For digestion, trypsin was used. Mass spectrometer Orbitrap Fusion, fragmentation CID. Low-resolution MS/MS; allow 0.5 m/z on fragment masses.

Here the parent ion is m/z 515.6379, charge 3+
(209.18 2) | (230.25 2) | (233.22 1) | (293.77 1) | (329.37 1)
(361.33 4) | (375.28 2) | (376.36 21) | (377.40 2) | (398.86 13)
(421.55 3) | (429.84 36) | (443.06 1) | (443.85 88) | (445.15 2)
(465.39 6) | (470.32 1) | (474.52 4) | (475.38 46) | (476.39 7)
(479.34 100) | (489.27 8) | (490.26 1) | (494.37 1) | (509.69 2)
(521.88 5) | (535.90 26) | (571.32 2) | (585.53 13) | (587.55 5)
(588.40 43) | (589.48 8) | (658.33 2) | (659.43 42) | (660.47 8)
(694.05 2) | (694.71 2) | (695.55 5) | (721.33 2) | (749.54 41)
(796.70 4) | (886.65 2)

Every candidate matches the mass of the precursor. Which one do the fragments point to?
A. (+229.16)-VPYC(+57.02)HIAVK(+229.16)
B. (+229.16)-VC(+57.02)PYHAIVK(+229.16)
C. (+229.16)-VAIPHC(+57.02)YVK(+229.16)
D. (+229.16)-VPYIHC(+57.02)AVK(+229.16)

Option B: (+229.16)-VC(+57.02)PYHAIVK(+229.16). b and y ions that find a matching peak: 12 for A, 14 for B, 5 for C and 6 for D.

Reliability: 0.99
What each peak is: y1 at 376.36 | y2 at 475.38 | y3 at 588.40 | y4 at 659.43 | y5 at 796.70 | y5^2 at 398.86 | b2 at 489.27 | b4 at 749.54 | b4^2 at 375.28 | b5^2 at 443.85 | b6^2 at 479.34 | b7^2 at 535.90 | b8^2 at 585.53 | y1+i at 377.40 | y2+i at 476.39 | b2+i at 490.26 | y3+i at 589.48 | y4+i at 660.47